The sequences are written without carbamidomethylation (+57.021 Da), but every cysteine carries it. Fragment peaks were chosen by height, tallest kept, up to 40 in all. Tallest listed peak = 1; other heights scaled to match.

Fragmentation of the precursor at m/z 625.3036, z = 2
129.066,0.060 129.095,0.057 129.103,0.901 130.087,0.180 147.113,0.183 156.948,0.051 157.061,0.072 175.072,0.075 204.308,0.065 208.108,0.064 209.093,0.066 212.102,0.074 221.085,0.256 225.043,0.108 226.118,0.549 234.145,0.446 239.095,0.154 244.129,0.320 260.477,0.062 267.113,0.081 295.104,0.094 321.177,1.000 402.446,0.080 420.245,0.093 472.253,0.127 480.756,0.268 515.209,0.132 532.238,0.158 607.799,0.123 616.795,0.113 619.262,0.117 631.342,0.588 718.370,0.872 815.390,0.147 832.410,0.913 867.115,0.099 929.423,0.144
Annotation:
  147.113 y1 +K
  234.145 y2 +S
  321.177 y3 +S
  420.245 y4 +V
  631.342 y6 +PN
  718.370 y7 +S
  832.410 y8 +N
  480.756 y9++ +K
  175.072 b2 +SS
  532.238 b5 +DKN
  619.262 b6 +S
  929.423 b9 +PNV
  129.103 y1-H2O
  130.087 y1-NH3
  815.390 y8-NH3
  472.253 y9-NH3++
  157.061 b2-H2O
  515.209 b5-NH3
  616.795 precursor-NH3++
  212.102 int. PN
  244.129 int. DK
Shortlist:
1. SSDKNSPNVSSK	99%
Share of listed intensity explained: 78%; Cleavages seen: 9 of 11; Protein's organism: Homo sapiens; Observed mass: 1248.593 Da; Stretches of unproven order: P7-N8

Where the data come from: The sample was taken from Homo sapiens. Peptide fragmentation: HCD.